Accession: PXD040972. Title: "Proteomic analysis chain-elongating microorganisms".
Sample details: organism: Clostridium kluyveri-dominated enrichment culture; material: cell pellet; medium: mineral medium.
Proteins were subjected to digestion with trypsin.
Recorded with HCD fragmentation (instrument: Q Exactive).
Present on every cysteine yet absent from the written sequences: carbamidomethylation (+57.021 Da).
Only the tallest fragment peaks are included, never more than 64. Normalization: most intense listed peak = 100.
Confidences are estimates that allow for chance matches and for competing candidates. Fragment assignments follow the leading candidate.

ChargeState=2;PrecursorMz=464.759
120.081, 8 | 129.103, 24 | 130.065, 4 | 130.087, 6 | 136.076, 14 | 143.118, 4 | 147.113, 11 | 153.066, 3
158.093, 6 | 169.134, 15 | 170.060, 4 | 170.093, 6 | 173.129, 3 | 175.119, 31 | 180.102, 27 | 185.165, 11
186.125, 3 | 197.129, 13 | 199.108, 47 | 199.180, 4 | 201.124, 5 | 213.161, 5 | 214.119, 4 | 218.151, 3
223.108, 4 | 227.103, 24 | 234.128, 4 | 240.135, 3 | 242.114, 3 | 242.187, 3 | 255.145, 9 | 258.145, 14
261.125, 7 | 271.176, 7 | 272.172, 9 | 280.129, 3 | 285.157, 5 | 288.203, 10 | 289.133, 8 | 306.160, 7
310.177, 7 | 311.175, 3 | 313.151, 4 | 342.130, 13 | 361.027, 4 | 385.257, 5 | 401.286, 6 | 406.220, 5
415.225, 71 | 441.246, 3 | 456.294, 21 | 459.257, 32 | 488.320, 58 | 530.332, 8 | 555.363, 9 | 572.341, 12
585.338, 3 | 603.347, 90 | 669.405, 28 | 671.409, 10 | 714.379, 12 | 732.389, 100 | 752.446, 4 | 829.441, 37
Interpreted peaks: y1-NH3 at 158.093; a2 at 169.134; int SL-CO at 173.129; y1 at 175.119; b2 at 197.129; int PE-CO at 199.108; int SL at 201.124; int PE at 227.103; y2-NH3 at 271.176; y2 at 288.203; int PED at 342.130; y3 at 401.286; y7-H2O^2+ at 406.220; y7^2+ at 415.225; y4 at 488.320; y5-H2O at 585.338; y5 at 603.347; y6-H2O at 714.379; y6 at 732.389; y7 at 829.441
ID: VPEDSLLR
Conf.: confident, 99%
Modifications: none | Explained intensity: 60% | Residues the ladder does not order: none